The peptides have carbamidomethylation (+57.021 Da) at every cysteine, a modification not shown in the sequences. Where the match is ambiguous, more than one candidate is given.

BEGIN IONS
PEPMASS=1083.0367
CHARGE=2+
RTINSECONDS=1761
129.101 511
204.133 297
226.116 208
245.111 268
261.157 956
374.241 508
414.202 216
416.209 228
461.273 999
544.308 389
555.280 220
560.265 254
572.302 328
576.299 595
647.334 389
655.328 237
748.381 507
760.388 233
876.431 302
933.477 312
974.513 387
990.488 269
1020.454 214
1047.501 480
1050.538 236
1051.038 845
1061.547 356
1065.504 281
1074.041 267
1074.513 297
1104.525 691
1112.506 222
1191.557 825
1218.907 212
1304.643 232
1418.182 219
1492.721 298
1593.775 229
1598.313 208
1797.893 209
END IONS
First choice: KESNLTSTLSGGGGGATADSLGGK [0.99]
Modifications: none
Chemical formula: C87H149N27O37
Calculated mass: 2164.0608 Da
Neutral mass: 2164.059 Da
Annotated peaks: y5 (461.27), y3 (261.16), y15 (1191.56), y14 (1104.53), y6 (576.30), y1-H2O (129.10), y4 (374.24), y8 (748.38), y13 (1047.50), a5 (544.31), y7 (647.33), b9 (974.51), b10 (1061.55), b5 (572.30), y11 (933.48), y10 (876.43), y18 (1492.72), y2 (204.13), precursor-NH3 2+ (1074.51), y12 (990.49), precursor-H2O 2+ (1074.04), b7 (760.39), y16 (1304.64), y19 (1593.78), b5-NH3 (555.28)

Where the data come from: Experimental condition: run type: standard. MS/MS fragmentation: HCD. Origin: chemical peptide synthesis.